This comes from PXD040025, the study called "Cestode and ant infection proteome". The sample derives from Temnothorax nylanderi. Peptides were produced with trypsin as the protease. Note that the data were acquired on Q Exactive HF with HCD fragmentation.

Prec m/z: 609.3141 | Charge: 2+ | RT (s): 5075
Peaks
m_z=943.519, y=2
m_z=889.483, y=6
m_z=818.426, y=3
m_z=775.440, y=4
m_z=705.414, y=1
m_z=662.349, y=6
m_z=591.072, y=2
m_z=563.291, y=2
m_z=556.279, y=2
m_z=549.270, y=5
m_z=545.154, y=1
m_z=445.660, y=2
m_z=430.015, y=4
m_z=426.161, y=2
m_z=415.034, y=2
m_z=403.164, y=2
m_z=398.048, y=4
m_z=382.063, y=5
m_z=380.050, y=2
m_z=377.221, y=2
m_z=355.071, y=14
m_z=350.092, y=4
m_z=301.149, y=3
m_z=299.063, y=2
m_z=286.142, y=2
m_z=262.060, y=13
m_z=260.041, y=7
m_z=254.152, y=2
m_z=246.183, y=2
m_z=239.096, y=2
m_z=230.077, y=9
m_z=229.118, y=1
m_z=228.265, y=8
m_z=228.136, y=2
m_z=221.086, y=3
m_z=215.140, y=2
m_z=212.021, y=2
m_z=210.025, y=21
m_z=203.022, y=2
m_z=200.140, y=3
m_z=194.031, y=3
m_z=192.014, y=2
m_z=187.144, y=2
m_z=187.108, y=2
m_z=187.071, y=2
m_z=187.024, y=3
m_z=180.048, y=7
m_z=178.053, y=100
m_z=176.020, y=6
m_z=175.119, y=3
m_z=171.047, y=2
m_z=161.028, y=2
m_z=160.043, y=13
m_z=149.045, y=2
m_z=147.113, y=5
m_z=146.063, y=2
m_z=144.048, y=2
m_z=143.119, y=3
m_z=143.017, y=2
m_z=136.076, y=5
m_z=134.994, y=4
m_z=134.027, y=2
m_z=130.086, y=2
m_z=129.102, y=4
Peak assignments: 147.113 [y1 +K] | 246.183 [y2 +V] | 377.221 [y3 +M] | 549.270 [y5 +GD] | 662.349 [y6 +L] | 775.440 [y7 +I] | 889.483 [y8 +N] | 230.077 [b3 +GGD] | 556.279 [b6 +VNI] | 129.102 [y1-H2O] | 130.086 [y1-NH3] | 426.161 [b5-NH3]
Hits:
#1 GGDVNILGDMVK - high
Precursor error: +1.2 ppm | Neutral mass: 1216.614 Da | Order not shown by the fragments: G1-D3, G8-D9